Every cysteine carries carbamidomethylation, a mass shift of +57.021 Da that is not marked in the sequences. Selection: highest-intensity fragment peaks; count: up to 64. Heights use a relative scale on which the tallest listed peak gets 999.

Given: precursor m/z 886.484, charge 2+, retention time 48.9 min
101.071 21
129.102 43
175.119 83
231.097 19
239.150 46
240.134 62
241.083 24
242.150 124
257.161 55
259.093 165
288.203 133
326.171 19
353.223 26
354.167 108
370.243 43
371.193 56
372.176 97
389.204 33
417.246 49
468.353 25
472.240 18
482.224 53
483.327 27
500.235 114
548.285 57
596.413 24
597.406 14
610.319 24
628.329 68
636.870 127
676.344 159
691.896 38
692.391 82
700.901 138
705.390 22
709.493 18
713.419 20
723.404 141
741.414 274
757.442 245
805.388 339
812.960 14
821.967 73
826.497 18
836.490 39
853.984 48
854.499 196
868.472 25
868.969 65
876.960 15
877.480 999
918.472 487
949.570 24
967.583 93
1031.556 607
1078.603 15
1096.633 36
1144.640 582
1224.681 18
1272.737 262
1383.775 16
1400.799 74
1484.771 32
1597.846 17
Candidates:
1. EELQKLLLEQMELR 0.99
Molecular formula: C77H134N20O25S
Order taken from the database: none
Peak assignments:
| m/z | ion |
|---|---|
| 175.119 | y_1+ |
| 288.203 | y_2+ |
| 417.246 | y_3+ |
| 548.285 | y_4+ |
| 676.344 | y_5+ |
| 805.388 | y_6+ |
| 918.472 | y_7+ |
| 1031.556 | y_8+ |
| 1144.640 | y_9+ |
| 1272.737 | y_10+ |
| 636.870 | y_10++ |
| 1400.799 | y_11+ |
| 700.901 | y_11++ |
| 757.442 | y_12++ |
| 821.967 | y_13++ |
| 259.093 | b_2+ |
| 372.176 | b_3+ |
| 500.235 | b_4+ |
| 628.329 | b_5+ |
| 741.414 | b_6+ |
| 854.499 | b_7+ |
| 967.583 | b_8+ |
| 1096.633 | b_9+ |
| 1224.681 | b_10+ |
| 1484.771 | b_12+ |
| 1597.846 | b_13+ |
| 1383.775 | y_11-NH3+ |
| 691.896 | y_11-H2O++ |
| 692.391 | y_11-NH3++ |
| 812.960 | y_13-H2O++ |
| 241.083 | b_2-H2O+ |
| 354.167 | b_3-H2O+ |
| 482.224 | b_4-H2O+ |
| 610.319 | b_5-H2O+ |
| 723.404 | b_6-H2O+ |
| 836.490 | b_7-H2O+ |
| 949.570 | b_8-H2O+ |
| 231.097 | a_2+ |
| 472.240 | a_4+ |
| 713.419 | a_6+ |
| 877.480 | parent-H2O++ |
| 242.150 | int. LQ |
| 257.161 | int. QK |
| 370.243 | int. LQK |
| 371.193 | int. ELQ |
| 468.353 | int. KLLL |
| 483.327 | int. LQKL |
| 101.071 | Imm-Q |

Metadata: Conditions of this sample: run type: standard. Fragmentation: HCD. No biological sample was used; the peptides were synthesised.